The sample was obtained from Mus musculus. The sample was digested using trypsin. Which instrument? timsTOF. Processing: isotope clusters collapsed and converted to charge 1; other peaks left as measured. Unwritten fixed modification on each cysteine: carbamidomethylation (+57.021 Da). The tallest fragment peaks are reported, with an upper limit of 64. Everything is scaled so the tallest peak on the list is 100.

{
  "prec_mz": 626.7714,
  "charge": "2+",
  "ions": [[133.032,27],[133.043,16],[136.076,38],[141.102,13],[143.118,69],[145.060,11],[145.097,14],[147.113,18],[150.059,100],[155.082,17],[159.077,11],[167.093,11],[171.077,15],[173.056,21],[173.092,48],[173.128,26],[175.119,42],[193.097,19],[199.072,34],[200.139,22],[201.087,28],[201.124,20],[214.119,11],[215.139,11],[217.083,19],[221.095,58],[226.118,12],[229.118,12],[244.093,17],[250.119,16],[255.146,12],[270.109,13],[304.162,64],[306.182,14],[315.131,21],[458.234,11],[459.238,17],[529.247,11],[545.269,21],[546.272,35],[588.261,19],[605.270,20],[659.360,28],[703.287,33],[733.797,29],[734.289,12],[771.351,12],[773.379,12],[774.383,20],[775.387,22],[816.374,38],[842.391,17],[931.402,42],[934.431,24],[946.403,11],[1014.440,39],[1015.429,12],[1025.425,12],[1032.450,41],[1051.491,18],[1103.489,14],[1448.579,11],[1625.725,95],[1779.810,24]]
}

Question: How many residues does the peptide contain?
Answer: The peptide has 12 residues.

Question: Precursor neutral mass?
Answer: Computed: 1251.528 Da. Method: (m/z − 1.00728) × 2.

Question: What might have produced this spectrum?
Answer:
- GDASKEDIDTAM (confidence 99%)

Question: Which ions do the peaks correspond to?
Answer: 150.059 = y1; 221.095 = y2; 173.056 = b2; 244.093 = b3; 588.261 = b6; 703.287 = b7; 816.374 = b8; 931.402 = b9; 1032.450 = b10; 1103.489 = b11; 1014.440 = b10-H2O; 1015.429 = b10-NH3; 145.060 = a2